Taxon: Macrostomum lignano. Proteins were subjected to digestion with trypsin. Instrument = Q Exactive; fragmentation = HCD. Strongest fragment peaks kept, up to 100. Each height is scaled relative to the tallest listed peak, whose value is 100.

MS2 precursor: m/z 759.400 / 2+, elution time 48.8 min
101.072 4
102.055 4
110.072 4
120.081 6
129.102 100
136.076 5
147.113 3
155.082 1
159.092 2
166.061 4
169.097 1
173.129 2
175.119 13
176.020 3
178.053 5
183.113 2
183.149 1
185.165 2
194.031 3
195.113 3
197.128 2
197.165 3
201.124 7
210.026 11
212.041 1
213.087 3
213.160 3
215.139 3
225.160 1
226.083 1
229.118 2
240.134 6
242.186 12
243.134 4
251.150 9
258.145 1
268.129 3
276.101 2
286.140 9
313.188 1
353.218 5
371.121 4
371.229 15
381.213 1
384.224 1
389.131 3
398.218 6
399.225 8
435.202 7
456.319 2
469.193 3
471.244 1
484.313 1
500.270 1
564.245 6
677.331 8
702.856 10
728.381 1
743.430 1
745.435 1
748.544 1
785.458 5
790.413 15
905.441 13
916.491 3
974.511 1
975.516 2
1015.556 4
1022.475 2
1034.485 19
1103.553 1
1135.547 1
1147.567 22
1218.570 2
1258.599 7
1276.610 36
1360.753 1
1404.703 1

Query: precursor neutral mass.
1516.785 Da, calculated as (m/z − 1.00728) × 2.

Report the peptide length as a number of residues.
Number of residues: 12.

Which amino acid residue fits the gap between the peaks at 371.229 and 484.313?
Spacing 113.084 -> leucine or isoleucine (L/I), residue mass 113.084.

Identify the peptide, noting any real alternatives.
1) IKELEDLLEMER (confidence 99%)

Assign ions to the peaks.
immonium E 102.055, y1+ 175.119, internal DL-CO 201.124, internal EL-CO 215.139, b2-NH3+ 225.160, internal DL 229.118, internal KE-H2O 240.134, b2+ 242.186, internal EL 243.134, internal KE 258.145, b3-H2O+ 353.218, b3+ 371.229, y3+ 435.202, a4+ 456.319, internal LEDL 471.244, b4+ 484.313, internal KELE 500.270, y4+ 564.245, y5+ 677.331, y11++ 702.856, b6+ 728.381, y6+ 790.413, y7+ 905.441, y8+ 1034.485, y9+ 1147.567, y10-H2O+ 1258.599, y10+ 1276.610, y11+ 1404.703

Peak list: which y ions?
y1, y3, y4, y5, y6, y7, y8, y9, y10 and y11.

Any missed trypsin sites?
No cut occurred after K2, so the count is 1.

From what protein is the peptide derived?
Uncharacterized protein (BOX15_Mlig010720g2, A0A267EM05), residues 58 to 69; number of other genes with the same peptide: 3.